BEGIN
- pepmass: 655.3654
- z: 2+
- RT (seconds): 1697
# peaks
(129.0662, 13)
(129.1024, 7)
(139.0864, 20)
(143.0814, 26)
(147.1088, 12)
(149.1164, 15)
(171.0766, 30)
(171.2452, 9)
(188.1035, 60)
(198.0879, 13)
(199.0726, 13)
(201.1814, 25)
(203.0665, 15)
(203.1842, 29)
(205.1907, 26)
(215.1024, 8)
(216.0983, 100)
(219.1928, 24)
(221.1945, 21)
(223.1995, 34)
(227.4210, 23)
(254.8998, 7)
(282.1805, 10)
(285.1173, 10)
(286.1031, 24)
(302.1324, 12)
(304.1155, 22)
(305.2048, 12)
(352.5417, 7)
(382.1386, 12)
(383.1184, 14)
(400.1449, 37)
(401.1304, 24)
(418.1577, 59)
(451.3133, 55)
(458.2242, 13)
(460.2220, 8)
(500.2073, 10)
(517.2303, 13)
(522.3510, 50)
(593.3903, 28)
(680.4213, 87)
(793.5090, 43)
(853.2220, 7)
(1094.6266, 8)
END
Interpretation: NTSDVISAAK[iTRAQ8plex]
Probability correct: 0.99
Elemental formula: C48[13C]7H96N15[15N]O20 | Theoretical neutral mass: 1308.7192 Da | Explained intensity: 66% | Bond coverage: 7 of 9 | Precursor neutral mass: 1308.716 Da | Residues the ladder does not order: N1-T2, S3-D4
Ion assignments:
mz,ion
143.08,internal AA
188.10,a2
198.09,b2-H2O
199.07,b2-NH3
203.07,internal SD
215.10,internal DV
216.10,b2
285.12,b3-H2O
286.10,b3-NH3
302.13,internal SDV
304.12,internal TSD
400.14,b4-H2O
401.13,b4-NH3
418.16,b4
451.31,y1
500.21,b5-NH3
517.23,b5
522.35,y2
593.39,y3
680.42,y4
793.51,y5
1094.63,y8

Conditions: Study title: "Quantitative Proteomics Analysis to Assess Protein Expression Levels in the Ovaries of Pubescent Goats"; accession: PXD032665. Sample: Capra hircus. Experimental condition: strain: Anhui white goat; material: ovary; itraq mix: prepubertal and pubertal ovaries. Cleavage enzyme: trypsin. Instrument = Q Exactive HF.